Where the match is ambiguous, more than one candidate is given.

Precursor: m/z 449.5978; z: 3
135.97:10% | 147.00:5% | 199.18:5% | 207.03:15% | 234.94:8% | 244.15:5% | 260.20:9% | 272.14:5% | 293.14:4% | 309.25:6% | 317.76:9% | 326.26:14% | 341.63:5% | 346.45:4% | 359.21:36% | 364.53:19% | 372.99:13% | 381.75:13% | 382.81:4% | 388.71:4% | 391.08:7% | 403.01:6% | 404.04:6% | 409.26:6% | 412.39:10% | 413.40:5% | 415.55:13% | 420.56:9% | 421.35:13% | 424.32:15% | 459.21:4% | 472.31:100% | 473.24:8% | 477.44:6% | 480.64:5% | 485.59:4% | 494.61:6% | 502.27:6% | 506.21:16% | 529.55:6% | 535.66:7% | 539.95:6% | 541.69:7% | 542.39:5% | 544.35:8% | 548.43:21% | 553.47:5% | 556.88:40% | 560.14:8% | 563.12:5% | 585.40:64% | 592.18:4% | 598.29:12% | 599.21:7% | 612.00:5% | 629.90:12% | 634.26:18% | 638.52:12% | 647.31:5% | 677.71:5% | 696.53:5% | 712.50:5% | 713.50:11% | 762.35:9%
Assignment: AYRDQQLLVLK
Est. probability: 99%
Bond coverage: 10 of 10
Order not fixed by the main ion series: none
Identified fragments: Imm-Y = 135.97, y1 = 147.00, a2 = 207.03, y2 = 260.20, y5^2+ = 293.14, b5^2+ = 317.76, y3 = 359.21, b6^2+ = 381.75, b3 = 391.08, y7^2+ = 421.35, y4 = 472.31, y4 M+1 = 473.24, b4 = 506.21, b9^2+ = 544.35, y9^2+ = 556.88, y5 = 585.40, b5 = 634.26, y10^2+ = 638.52, y6 = 713.50, b6 = 762.35

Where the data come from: Species listed for the study: Mus musculus and Rattus norvegicus. Experimental condition: material: brain membrane fraction; treatment: affinity purification with anti-NRX1A; method: Orbitrap Elite, CID top10. Protease for the digest: trypsin. Fragment m/z values are accurate only to about 0.5.